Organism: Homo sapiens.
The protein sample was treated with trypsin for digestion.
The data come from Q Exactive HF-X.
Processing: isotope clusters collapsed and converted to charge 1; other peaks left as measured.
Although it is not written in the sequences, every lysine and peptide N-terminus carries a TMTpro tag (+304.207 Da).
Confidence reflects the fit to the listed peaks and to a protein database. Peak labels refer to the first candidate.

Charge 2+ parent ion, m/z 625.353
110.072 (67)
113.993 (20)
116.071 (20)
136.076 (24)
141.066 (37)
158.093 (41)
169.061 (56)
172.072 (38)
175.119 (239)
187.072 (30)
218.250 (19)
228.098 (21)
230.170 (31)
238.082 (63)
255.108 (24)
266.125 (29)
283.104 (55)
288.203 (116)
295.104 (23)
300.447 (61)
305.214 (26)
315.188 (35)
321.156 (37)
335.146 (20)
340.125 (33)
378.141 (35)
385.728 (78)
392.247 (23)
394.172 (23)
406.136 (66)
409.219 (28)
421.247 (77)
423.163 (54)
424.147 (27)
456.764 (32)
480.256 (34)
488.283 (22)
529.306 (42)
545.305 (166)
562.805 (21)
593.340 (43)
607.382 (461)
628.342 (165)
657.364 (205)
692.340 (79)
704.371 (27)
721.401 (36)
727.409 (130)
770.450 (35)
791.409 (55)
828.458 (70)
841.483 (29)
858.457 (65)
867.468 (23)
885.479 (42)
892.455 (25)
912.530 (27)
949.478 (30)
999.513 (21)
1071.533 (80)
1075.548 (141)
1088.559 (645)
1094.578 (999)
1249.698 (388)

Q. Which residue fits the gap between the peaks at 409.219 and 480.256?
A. Gap: 71.037 | Match: alanine (A) | Residue mass: 71.037

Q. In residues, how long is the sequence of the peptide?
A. Residue count: 8.

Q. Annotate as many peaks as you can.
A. imm. H at 110.072, imm. Y at 136.076, y1-NH3 at 158.093, y1 at 175.119, whole tag at 305.214, y2-NH3 at 321.156, b4^2+ at 385.728, b1 at 392.247, y3 at 409.219, b5^2+ at 421.247, b6^2+ at 456.764, y4 at 480.256, b2 at 529.306, y5 at 593.340, b3 at 657.364, y6-NH3 at 704.371, y6 at 721.401, b4 at 770.450, b5 at 841.483, y7 at 858.457, b6 at 912.530, p at 1249.698

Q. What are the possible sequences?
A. SHQLAAYR (near certain, 99%)

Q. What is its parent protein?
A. Protein TANC1 (TANC1, Q9C0D5), residues 532 to 539.

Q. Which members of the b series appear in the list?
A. b1, b2, b3, b4, b5 and b6.

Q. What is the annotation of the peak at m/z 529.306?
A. At m/z 529.306: b2, corresponding to the first 2 residues (SH), charge 1+.